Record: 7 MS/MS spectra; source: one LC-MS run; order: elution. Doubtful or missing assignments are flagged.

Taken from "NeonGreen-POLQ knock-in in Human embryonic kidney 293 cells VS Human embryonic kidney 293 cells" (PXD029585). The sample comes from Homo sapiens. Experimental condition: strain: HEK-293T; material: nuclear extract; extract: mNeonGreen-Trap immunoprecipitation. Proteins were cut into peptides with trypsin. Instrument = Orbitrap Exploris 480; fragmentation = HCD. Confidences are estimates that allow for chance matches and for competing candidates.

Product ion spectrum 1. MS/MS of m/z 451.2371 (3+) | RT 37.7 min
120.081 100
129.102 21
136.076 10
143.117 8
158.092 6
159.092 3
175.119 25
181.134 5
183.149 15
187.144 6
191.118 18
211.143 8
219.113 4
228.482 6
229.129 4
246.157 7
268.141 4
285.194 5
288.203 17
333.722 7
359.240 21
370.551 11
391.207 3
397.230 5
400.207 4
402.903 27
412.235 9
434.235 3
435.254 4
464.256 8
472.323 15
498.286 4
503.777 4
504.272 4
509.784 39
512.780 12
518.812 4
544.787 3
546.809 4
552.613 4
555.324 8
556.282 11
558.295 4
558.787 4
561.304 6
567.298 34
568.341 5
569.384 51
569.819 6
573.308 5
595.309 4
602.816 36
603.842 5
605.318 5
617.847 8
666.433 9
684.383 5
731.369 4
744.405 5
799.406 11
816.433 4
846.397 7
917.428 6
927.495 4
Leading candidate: FADGSIRTSELR (99%)
Modifications: none
Observed mass: 1350.689 Da
What each peak is:
120.081 100 imm F
129.102 21 ?
136.076 10 ?
143.117 8 ?
158.092 6 y1-17
159.092 3 ?
175.119 25 y1
181.134 5 ?
183.149 15 ?
187.144 6 ?
191.118 18 a2
211.143 8 ?
219.113 4 b2
228.482 6 ?
229.129 4 ?
246.157 7 ?
268.141 4 ?
285.194 5 ?
288.203 17 y2
333.722 7 ?
359.240 21 ?
370.551 11 ?
391.207 3 ?
397.230 5 ?
400.207 4 ?
402.903 27 ?
412.235 9 ?
434.235 3 ?
435.254 4 ?
464.256 8 ?
472.323 15 ?
498.286 4 ?
503.777 4 ?
504.272 4 y4
509.784 39 y9^2
512.780 12 ?
518.812 4 ?
544.787 3 ?
546.809 4 ?
552.613 4 ?
555.324 8 ?
556.282 11 ?
558.295 4 y10-18^2
558.787 4 y10-17^2
561.304 6 ?
567.298 34 y10^2
568.341 5 ?
569.384 51 ?
569.819 6 ?
573.308 5 ?
595.309 4 ?
602.816 36 y11^2
603.842 5 ?
605.318 5 y5
617.847 8 ?
666.433 9 ?
684.383 5 ?
731.369 4 ?
744.405 5 y6-17
799.406 11 ?
816.433 4 ?
846.397 7 ?
917.428 6 ?
927.495 4 ?
Another precursor seems to contribute: GLRNDKDKPLPPLLAR (4+), giving y2 246.157, y3 359.240, y4 472.323, b5 556.282, b7 799.406, b8 927.495

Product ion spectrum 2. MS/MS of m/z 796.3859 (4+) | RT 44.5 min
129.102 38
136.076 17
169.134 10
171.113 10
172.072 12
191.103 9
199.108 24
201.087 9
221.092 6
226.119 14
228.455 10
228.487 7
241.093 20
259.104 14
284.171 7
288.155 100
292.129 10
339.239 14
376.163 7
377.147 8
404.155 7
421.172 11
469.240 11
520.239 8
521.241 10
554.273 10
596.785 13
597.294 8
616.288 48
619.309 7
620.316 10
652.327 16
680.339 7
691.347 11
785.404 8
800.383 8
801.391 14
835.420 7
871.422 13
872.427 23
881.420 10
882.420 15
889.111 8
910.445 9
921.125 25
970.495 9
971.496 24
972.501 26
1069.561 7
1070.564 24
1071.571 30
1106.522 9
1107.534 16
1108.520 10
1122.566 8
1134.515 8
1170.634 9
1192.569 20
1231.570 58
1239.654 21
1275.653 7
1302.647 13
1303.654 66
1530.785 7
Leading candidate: GNSYPGAAEGRAEAPGQPLKPPEGQEGFSQR (60%)
Observed mass: 3181.514 Da
What each peak is:
129.102 38 ?
136.076 17 imm Y
169.134 10 ?
171.113 10 ?
172.072 12 b2
191.103 9 ?
199.108 24 ?
201.087 9 ?
221.092 6 ?
226.119 14 PGA internal
228.455 10 ?
228.487 7 ?
241.093 20 b3-18
259.104 14 b3
284.171 7 ?
288.155 100 ?
292.129 10 GFS internal
339.239 14 PLK internal
376.163 7 ?
377.147 8 ?
404.155 7 b4-18
421.172 11 EGFS internal
469.240 11 ?
520.239 8 ?
521.241 10 ?
554.273 10 ?
596.785 13 ?
597.294 8 ?
616.288 48 y11^2
619.309 7 ?
620.316 10 ?
652.327 16 ?
680.339 7 y12^2
691.347 11 ?
785.404 8 y14^2
800.383 8 ?
801.391 14 ?
835.420 7 ?
871.422 13 ?
872.427 23 ?
881.420 10 ?
882.420 15 ?
889.111 8 ?
910.445 9 ?
921.125 25 y27^3
970.495 9 ?
971.496 24 ?
972.501 26 ?
1069.561 7 ?
1070.564 24 ?
1071.571 30 ?
1106.522 9 ?
1107.534 16 ?
1108.520 10 ?
1122.566 8 ?
1134.515 8 y10
1170.634 9 ?
1192.569 20 ?
1231.570 58 y11
1239.654 21 ?
1275.653 7 ?
1302.647 13 ?
1303.654 66 ?
1530.785 7 ?
Another precursor seems to contribute: GGKPEPPAM(+15.99)PQPVPTA (2+), giving y2 191.103, y3 288.155, b5 469.240, b9 881.420, b13 1302.647

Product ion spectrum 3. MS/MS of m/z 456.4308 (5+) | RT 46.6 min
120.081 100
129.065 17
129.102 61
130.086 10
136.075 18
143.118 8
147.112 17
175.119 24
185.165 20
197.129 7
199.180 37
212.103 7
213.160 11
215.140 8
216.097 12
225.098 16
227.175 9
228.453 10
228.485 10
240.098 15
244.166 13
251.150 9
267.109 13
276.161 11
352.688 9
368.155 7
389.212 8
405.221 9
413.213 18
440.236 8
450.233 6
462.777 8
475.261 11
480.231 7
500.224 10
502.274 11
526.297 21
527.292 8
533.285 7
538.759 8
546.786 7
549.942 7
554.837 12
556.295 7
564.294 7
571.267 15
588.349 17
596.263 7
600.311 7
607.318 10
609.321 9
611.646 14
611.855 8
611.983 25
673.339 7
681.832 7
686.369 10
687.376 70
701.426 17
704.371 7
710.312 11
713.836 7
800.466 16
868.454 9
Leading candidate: SHGFAAEFKLVDQSGPPHEPK (90%)
Modifications: none
Observed mass: 2277.118 Da
What each peak is:
120.081 100 imm F
129.065 17 ?
129.102 61 y1-18
130.086 10 y1-17
136.075 18 ?
143.118 8 ?
147.112 17 y1
175.119 24 ?
185.165 20 ?
197.129 7 ?
199.180 37 ?
212.103 7 ?
213.160 11 ?
215.140 8 ?
216.097 12 ?
225.098 16 b2
227.175 9 ?
228.453 10 ?
228.485 10 ?
240.098 15 ?
244.166 13 y2
251.150 9 ?
267.109 13 ?
276.161 11 ?
352.688 9 y6^2
368.155 7 ?
389.212 8 ?
405.221 9 ?
413.213 18 ?
440.236 8 ?
450.233 6 ?
462.777 8 ?
475.261 11 ?
480.231 7 y9-17^2
500.224 10 b5
502.274 11 ?
526.297 21 ?
527.292 8 ?
533.285 7 ?
538.759 8 ?
546.786 7 ?
549.942 7 ?
554.837 12 ?
556.295 7 ?
564.294 7 ?
571.267 15 b6
588.349 17 ?
596.263 7 ?
600.311 7 ?
607.318 10 y5
609.321 9 ?
611.646 14 ?
611.855 8 ?
611.983 25 ?
673.339 7 ?
681.832 7 ?
686.369 10 y6-18
687.376 70 ?
701.426 17 ?
704.371 7 y6
710.312 11 ?
713.836 7 ?
800.466 16 ?
868.454 9 ?

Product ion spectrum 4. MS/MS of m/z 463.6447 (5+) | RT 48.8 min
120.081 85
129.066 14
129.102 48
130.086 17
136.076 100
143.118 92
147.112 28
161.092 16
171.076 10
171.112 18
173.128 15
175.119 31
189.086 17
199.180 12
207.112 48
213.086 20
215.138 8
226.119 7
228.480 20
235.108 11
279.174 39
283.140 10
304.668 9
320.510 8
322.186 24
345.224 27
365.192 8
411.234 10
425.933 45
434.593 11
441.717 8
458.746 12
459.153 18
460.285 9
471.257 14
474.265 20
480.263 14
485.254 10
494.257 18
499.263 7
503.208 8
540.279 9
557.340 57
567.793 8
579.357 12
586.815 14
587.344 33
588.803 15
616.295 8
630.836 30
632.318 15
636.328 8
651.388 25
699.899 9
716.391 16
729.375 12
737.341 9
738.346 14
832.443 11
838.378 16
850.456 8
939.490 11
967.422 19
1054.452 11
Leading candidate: GLPDMDSSILIHHNGGIPANKK (90%)
Modifications: none
Observed mass: 2313.187 Da
What each peak is:
120.081 85 ?
129.066 14 ?
129.102 48 y1-18
130.086 17 y1-17
136.076 100 ?
143.118 92 a2
147.112 28 y1
161.092 16 ?
171.076 10 ?
171.112 18 b2
173.128 15 ?
175.119 31 ?
189.086 17 ?
199.180 12 ?
207.112 48 ?
213.086 20 ?
215.138 8 ?
226.119 7 ?
228.480 20 ?
235.108 11 ?
279.174 39 y5^2
283.140 10 PAN internal
304.668 9 ?
320.510 8 ?
322.186 24 ?
345.224 27 ?
365.192 8 ?
411.234 10 PANK internal
425.933 45 ?
434.593 11 ?
441.717 8 ?
458.746 12 ?
459.153 18 PDMD internal
460.285 9 y4
471.257 14 ?
474.265 20 ?
480.263 14 ?
485.254 10 ?
494.257 18 ?
499.263 7 ?
503.208 8 ?
540.279 9 ?
557.340 57 y5
567.793 8 ?
579.357 12 ?
586.815 14 y11^2
587.344 33 ?
588.803 15 ?
616.295 8 ?
630.836 30 ?
632.318 15 ?
636.328 8 ?
651.388 25 ?
699.899 9 y13^2
716.391 16 ?
729.375 12 ?
737.341 9 ?
738.346 14 ?
832.443 11 ?
838.378 16 ?
850.456 8 ?
939.490 11 ?
967.422 19 ?
1054.452 11 ?
Another precursor seems to contribute: DRQVHLTHFELEGLR (4+), giving y1 175.119, y3 345.224, y4 474.265, b4 499.263, y6 716.391

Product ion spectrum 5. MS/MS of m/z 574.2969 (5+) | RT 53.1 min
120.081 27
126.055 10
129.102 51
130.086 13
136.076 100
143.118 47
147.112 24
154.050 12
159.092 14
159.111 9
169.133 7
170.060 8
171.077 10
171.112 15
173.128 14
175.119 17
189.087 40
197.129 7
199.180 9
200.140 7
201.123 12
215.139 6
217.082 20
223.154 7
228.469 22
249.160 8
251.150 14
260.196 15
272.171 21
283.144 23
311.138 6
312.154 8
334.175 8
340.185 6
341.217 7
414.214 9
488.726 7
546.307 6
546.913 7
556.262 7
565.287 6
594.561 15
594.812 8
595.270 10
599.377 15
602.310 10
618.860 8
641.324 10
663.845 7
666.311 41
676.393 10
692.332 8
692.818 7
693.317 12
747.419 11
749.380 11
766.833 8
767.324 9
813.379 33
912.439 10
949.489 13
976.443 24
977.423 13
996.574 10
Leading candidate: SEYLHINITGEDRSQQPGDKPLELK (90%)
Modifications: none
Observed mass: 2866.448 Da
What each peak is:
120.081 27 ?
126.055 10 ?
129.102 51 y1-18
130.086 13 y1-17
136.076 100 imm Y
143.118 47 ?
147.112 24 y1
154.050 12 ?
159.092 14 ?
159.111 9 ?
169.133 7 ?
170.060 8 ?
171.077 10 ?
171.112 15 ?
173.128 14 ?
175.119 17 ?
189.087 40 a2
197.129 7 ?
199.180 9 ?
200.140 7 ?
201.123 12 ?
215.139 6 ?
217.082 20 b2
223.154 7 ?
228.469 22 ?
249.160 8 ?
251.150 14 ?
260.196 15 y2
272.171 21 ?
283.144 23 ?
311.138 6 ?
312.154 8 ?
334.175 8 ?
340.185 6 PLE internal
341.217 7 INI internal
414.214 9 YLH internal
488.726 7 ?
546.307 6 ?
546.913 7 ?
556.262 7 ?
565.287 6 ?
594.561 15 ?
594.812 8 ?
595.270 10 ?
599.377 15 y5
602.310 10 ?
618.860 8 ?
641.324 10 ?
663.845 7 ?
666.311 41 ?
676.393 10 ?
692.332 8 ?
692.818 7 ?
693.317 12 ?
747.419 11 ?
749.380 11 ?
766.833 8 ?
767.324 9 ?
813.379 33 ?
912.439 10 ?
949.489 13 y17^2
976.443 24 ?
977.423 13 ?
996.574 10 y9

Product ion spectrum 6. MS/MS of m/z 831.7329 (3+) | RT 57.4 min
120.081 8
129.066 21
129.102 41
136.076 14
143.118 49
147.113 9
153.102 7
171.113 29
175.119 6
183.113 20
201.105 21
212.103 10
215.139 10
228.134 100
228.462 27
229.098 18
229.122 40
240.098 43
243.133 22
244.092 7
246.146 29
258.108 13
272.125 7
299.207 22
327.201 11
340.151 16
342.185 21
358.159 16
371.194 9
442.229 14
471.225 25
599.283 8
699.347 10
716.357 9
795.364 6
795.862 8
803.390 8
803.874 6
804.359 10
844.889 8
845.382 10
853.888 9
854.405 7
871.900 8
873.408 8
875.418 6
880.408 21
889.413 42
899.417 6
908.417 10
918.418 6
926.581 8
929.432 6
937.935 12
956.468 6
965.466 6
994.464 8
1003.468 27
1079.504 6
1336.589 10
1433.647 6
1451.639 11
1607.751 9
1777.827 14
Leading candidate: AVGVDGAEKKEDYNETAPMLEQV (90%)
Modifications: none
Observed mass: 2492.177 Da
What each peak is:
120.081 8 ?
129.066 21 GA internal
129.102 41 ?
136.076 14 imm Y
143.118 49 a2
147.113 9 ?
153.102 7 b2-18
171.113 29 b2
175.119 6 ?
183.113 20 ?
201.105 21 ?
212.103 10 ?
215.139 10 LE-28 internal
228.134 100 b3
228.462 27 ?
229.098 18 ?
229.122 40 y2-17
240.098 43 EQ-18 internal
243.133 22 LE internal
244.092 7 NE internal
246.146 29 y2
258.108 13 EQ internal
272.125 7 GVD internal
299.207 22 a4
327.201 11 b4
340.151 16 ?
342.185 21 PML internal
358.159 16 y3-17
371.194 9 LEQ internal
442.229 14 b5
471.225 25 PMLE internal
599.283 8 PMLEQ internal
699.347 10 y6-17
716.357 9 y6
795.364 6 ?
795.862 8 ?
803.390 8 ?
803.874 6 ?
804.359 10 ?
844.889 8 b16-18^2
845.382 10 b16-17^2
853.888 9 b16^2
854.405 7 ?
871.900 8 ?
873.408 8 ?
875.418 6 ?
880.408 21 b17-18^2
889.413 42 b17^2
899.417 6 ?
908.417 10 ?
918.418 6 ?
926.581 8 ?
929.432 6 b18-17^2
937.935 12 b18^2
956.468 6 ?
965.466 6 ?
994.464 8 b19-18^2
1003.468 27 b19^2
1079.504 6 ?
1336.589 10 ?
1433.647 6 ?
1451.639 11 ?
1607.751 9 ?
1777.827 14 b17

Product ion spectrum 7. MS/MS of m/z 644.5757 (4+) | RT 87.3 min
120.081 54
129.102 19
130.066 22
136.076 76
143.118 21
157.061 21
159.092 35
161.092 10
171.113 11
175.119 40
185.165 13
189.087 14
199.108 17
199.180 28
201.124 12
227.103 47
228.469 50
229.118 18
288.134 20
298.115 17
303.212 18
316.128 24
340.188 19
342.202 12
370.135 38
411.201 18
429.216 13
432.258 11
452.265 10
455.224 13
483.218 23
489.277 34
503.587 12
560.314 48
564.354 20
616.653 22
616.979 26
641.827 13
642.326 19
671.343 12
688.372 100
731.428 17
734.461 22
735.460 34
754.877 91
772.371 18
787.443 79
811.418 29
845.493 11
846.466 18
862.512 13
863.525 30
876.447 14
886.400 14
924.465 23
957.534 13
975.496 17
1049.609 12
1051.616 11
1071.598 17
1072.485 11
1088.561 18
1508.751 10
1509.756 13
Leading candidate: EWLLDAPELPEGHLEDWLEKR (99%)
Modifications: none
Observed mass: 2574.274 Da
What each peak is:
120.081 54 ?
129.102 19 ?
130.066 22 ?
136.076 76 ?
143.118 21 ?
157.061 21 ?
159.092 35 imm W
161.092 10 ?
171.113 11 ?
175.119 40 y1
185.165 13 ?
189.087 14 ?
199.108 17 ?
199.180 28 ?
201.124 12 ?
227.103 47 ?
228.469 50 ?
229.118 18 ?
288.134 20 a2
298.115 17 b2-18
303.212 18 y2
316.128 24 b2
340.188 19 PEL internal
342.202 12 LLD internal
370.135 38 ?
411.201 18 b3-18
429.216 13 b3
432.258 11 y3
452.265 10 ?
455.224 13 ?
483.218 23 ?
489.277 34 ?
503.587 12 y12^3
560.314 48 ?
564.354 20 ?
616.653 22 y15^3
616.979 26 ?
641.827 13 y10^2
642.326 19 y10^2 isotope
671.343 12 ?
688.372 100 ?
731.428 17 y5
734.461 22 ?
735.460 34 ?
754.877 91 y12^2
772.371 18 ?
787.443 79 ?
811.418 29 y13^2
845.493 11 ?
846.466 18 ?
862.512 13 ?
863.525 30 ?
876.447 14 ?
886.400 14 ?
924.465 23 y15^2
957.534 13 ?
975.496 17 y7
1049.609 12 ?
1051.616 11 ?
1071.598 17 ?
1072.485 11 ?
1088.561 18 y8
1508.751 10 y12
1509.756 13 y12 isotope